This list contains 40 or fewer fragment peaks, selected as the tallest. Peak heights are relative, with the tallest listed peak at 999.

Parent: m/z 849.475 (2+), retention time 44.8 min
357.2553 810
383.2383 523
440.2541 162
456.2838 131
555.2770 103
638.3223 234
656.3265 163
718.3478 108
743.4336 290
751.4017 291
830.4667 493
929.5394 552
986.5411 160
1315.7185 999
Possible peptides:
1) (fo)-GAIIGDTIVSGTEVPIK | 0.90
Modified residues: formylation on the N-terminus; Molecular formula: C75H128N18O26; Calculated monoisotopic mass: 1696.9247 Da; Precursor neutral mass: 1696.935 Da; Order not fixed by the main ion series: G1-I4, G11-V14, P15-K17
Fragment annotation: 357.26 -> y3+; 743.43 -> y7+; 830.47 -> y8+; 929.54 -> y9+; 1315.72 -> y13+; 383.24 -> b4+; 440.25 -> b5+; 555.28 -> b6+; 656.33 -> b7+; 638.32 -> b7-H2O+; 751.40 -> b8-H2O+

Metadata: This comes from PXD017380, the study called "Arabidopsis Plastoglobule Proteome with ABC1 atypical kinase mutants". The specimen is from Arabidopsis thaliana. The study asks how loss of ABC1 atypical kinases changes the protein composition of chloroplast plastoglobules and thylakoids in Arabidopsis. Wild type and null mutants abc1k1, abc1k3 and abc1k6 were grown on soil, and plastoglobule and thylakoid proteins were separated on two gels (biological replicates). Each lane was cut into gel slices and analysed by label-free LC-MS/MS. Sample conditions: strain: Col-0; time: 2.5 weeks growth; medium: soil, 16 hour photoperiod. The digesting enzyme was trypsin. Mass spectrometer used: Q Exactive.